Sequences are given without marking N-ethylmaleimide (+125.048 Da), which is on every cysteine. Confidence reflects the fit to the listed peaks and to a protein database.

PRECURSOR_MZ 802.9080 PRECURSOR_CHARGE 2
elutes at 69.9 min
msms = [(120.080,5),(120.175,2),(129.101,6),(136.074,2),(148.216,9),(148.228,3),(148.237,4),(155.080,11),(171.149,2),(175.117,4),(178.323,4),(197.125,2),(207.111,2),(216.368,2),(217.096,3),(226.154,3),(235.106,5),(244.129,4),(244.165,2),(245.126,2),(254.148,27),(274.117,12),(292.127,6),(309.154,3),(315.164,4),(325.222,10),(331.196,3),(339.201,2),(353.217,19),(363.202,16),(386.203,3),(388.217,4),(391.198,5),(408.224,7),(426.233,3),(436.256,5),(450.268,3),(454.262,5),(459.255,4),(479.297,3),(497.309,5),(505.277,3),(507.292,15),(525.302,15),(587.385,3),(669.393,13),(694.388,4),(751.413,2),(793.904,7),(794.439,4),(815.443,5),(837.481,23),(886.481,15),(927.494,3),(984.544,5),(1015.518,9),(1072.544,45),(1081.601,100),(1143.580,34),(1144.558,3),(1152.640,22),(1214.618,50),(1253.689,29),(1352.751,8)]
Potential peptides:
#1 FSGVAAGEACTVVLR | near certain
Modifications: only the fixed ones
Elemental formula: C70H113N19O22S
Monoisotopic mass: 1603.8028 Da
Precursor neutral mass: 1603.801 Da
Residues the ladder does not order: F1-S2, T11-L14
Assigned peaks: 1214.618 [y11+]; 1072.544 [y9+]; 1143.580 [y10+]; 363.202 [a4+]; 886.481 [y7+]; 274.117 [b3-H2O+]; 1015.518 [y8+]; 793.904 [precursor-H2O++]; 292.127 [b3+]; 815.443 [y6+]; 120.080 [immonium F]; 391.198 [b4+]; 235.106 [b2+]; 244.129 [int SGV]; 175.117 [y1+]; 315.164 [int SGVA]; 587.385 [y5+]; 217.096 [b2-H2O+]; 207.111 [a2+]
Probable second peptide in the scan: PGVVTAPFPAPIAGPSK/2 at m/z 803.45, with 155.080 [b2+]; 254.148 [b3+]; 331.196 [y3+]; 353.217 [b4+]; 388.217 [y4+]; 454.262 [b5+]; 459.255 [y5+]; 525.302 [b6+]; 669.393 [y7+]; 837.481 [y9+]; 984.544 [y10+]; 1081.601 [y11+]; 1152.640 [y12+]; 1253.689 [y13+]; 1352.751 [y14+]

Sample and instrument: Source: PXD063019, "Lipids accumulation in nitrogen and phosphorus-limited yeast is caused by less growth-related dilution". The study covers Yarrowia lipolytica and Rhodotorula toruloides. Sample details: strain: IFO0880; material: cells; method: label-free data-dependent acquisition, Orbitrap Fusion Lumos. The protease here was trypsin. How were the ions fragmented? By HCD.